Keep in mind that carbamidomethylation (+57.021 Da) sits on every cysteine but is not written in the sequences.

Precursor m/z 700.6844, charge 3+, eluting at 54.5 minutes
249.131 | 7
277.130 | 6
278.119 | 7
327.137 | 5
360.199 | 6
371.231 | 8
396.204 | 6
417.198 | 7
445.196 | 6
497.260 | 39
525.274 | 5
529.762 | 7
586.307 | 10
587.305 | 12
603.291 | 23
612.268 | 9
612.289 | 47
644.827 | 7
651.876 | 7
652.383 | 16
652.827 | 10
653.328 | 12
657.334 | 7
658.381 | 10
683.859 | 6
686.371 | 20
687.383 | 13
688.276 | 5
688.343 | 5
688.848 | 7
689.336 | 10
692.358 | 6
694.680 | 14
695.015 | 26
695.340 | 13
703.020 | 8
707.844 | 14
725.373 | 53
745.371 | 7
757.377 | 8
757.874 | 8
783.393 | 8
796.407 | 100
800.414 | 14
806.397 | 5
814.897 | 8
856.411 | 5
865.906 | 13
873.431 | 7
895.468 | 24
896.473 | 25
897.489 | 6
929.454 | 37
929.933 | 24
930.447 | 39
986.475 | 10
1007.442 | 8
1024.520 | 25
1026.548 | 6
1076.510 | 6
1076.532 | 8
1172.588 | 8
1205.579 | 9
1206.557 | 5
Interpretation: KLESDINEFEVALDHANR 75%; another sequence or form 25%
Assigned peaks:
249.131 | 7 y4++
277.130 | 6 none
278.119 | 7 none
327.137 | 5 none
360.199 | 6 y3
371.231 | 8 b3
396.204 | 6 none
417.198 | 7 none
445.196 | 6 LESD internal
497.260 | 39 y4
525.274 | 5 none
529.762 | 7 b9-H2O++
586.307 | 10 y10++
587.305 | 12 none
603.291 | 23 b10++
612.268 | 9 none
612.289 | 47 y5
644.827 | 7 none
651.876 | 7 none
652.383 | 16 none
652.827 | 10 b11++
653.328 | 12 b11++ isotope
657.334 | 7 none
658.381 | 10 a6
683.859 | 6 none
686.371 | 20 b6
687.383 | 13 none
688.276 | 5 none
688.343 | 5 b12++
688.848 | 7 b12++ isotope
689.336 | 10 none
692.358 | 6 none
694.680 | 14 p-H2O+++
695.015 | 26 p-NH3+++
695.340 | 13 none
703.020 | 8 none
707.844 | 14 y12++
725.373 | 53 y6
745.371 | 7 none
757.377 | 8 none
757.874 | 8 none
783.393 | 8 b7-NH3
796.407 | 100 y7
800.414 | 14 b7
806.397 | 5 none
814.897 | 8 none
856.411 | 5 y15-H2O++
865.906 | 13 none
873.431 | 7 none
895.468 | 24 y8
896.473 | 25 y8 isotope
897.489 | 6 none
929.454 | 37 b8
929.933 | 24 y16++
930.447 | 39 none
986.475 | 10 y17++
1007.442 | 8 none
1024.520 | 25 y9
1026.548 | 6 none
1076.510 | 6 none
1076.532 | 8 b9
1172.588 | 8 none
1205.579 | 9 b10
1206.557 | 5 none

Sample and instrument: The sample was taken from Adineta vaga. Experimental condition: material: whole animal soluble protein extract. Proteolysis: trypsin. What were the spectra measured on? timsTOF Pro.